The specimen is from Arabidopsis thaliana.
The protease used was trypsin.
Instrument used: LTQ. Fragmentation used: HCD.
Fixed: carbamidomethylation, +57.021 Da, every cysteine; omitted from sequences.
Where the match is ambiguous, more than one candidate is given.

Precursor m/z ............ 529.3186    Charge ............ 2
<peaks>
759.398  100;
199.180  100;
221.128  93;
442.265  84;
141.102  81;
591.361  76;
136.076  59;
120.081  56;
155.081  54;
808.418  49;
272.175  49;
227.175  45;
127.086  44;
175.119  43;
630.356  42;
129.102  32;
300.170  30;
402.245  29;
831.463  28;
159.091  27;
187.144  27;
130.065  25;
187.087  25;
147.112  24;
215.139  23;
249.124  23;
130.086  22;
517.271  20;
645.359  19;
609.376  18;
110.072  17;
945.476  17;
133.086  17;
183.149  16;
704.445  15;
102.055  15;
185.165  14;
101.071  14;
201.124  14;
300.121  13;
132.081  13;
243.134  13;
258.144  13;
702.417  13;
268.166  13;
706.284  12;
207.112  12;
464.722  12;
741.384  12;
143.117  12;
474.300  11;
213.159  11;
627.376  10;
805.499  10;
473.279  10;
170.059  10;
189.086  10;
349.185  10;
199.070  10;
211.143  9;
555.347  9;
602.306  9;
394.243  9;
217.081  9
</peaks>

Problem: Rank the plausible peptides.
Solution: LLEFLPPTK (very high)

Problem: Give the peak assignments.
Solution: immonium E 102.055 | immonium F 120.081 | y(1)-H2O 129.102 | y(1)-NH3 130.086 | y(1) 147.112 | a(2) 199.180 | b(2) 227.175 | y(4) 442.265 | y(5) 555.347 | y(6) 702.417 | y(7) 831.463